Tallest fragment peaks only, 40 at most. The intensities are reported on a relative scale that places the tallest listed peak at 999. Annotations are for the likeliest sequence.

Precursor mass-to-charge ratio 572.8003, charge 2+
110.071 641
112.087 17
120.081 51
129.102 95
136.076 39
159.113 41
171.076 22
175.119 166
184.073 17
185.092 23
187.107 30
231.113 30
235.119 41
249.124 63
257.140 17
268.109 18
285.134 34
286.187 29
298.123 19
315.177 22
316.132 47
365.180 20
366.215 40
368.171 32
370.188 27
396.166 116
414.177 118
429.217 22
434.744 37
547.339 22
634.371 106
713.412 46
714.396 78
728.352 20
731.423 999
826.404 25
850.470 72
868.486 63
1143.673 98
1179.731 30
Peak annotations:
immonium H: 110.071
immonium R-17: 112.087
immonium F: 120.081
y(1): 175.119
internal PS: 185.092
internal HP: 235.119
a(2): 249.124
internal FH-28: 257.140
internal FH: 285.134
y(2)-17: 286.187
internal PSM-18: 298.123
internal PSM: 316.132
y(6)^2+: 366.215
b(3)-18: 396.166
b(3): 414.177
internal PSMI: 429.217
y(7)^2+: 434.744
y(4): 547.339
y(5): 634.371
y(6)-18: 713.412
y(6)-17: 714.396
y(6): 731.423
y(7)-18: 850.470
y(7): 868.486
Match: EFHPSMIKR
Estimated confidence: 99%
Monoisotopic mass: 1143.5859 Da
Explained intensity: 84%
Precursor neutral mass: 1143.586 Da

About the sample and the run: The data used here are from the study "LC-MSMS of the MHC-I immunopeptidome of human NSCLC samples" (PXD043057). The sample was sourced from Homo sapiens. Sample details: material: lung tumor tissue; clinical group: non-small cell lung carcinoma; extract: MHC class I immunoprecipitation (W6/32), eluted peptides. There was no protease digestion in this experiment. Acquired on orbitrap.